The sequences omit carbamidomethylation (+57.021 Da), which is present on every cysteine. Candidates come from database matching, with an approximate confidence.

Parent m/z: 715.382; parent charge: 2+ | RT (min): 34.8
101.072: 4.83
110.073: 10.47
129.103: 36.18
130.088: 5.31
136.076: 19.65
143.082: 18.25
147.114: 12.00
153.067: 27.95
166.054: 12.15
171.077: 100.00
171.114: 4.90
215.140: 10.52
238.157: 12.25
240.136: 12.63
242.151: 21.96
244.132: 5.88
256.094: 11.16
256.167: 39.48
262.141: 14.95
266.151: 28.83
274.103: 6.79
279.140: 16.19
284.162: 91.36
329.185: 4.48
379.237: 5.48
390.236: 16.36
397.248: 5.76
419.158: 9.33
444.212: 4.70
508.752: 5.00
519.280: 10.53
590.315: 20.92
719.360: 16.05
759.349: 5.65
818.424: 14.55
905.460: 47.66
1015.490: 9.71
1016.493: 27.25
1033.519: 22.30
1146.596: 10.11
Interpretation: [+42.0106]-AGLLQSVEAEKDK, 0.80
Matched peaks:
imm Q 101.072
y1-H2O 129.103
y1-NH3 130.088
a2 143.082
y1 147.114
b2-H2O 153.067
b2 171.077
GL internal 171.114
LQ internal 242.151
y2-H2O 244.132
a3 256.167
y2 262.141
b3-H2O 266.151
b3 284.162
LQS internal 329.185
b4-H2O 379.237
y3 390.236
b4 397.248
QSVE internal 444.212
y9-NH3^2+ 508.752
y4 519.280
y5 590.315
y6 719.360
y7 818.424
y8 905.460
y9-NH3 1016.493
y9 1033.519
y10 1146.596

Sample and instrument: Organism of origin: Homo sapiens. The sample: strain: Flp-In T-REx HEK293; material: cell lysate; genotype: stable expression of EGFP-CALCOCO1; treatment: bait: EGFP-CALCOCO1; extract: GFP immunoprecipitate. Digestion: trypsin. Mass spectrometer: Q Exactive. Fragmentation method: HCD.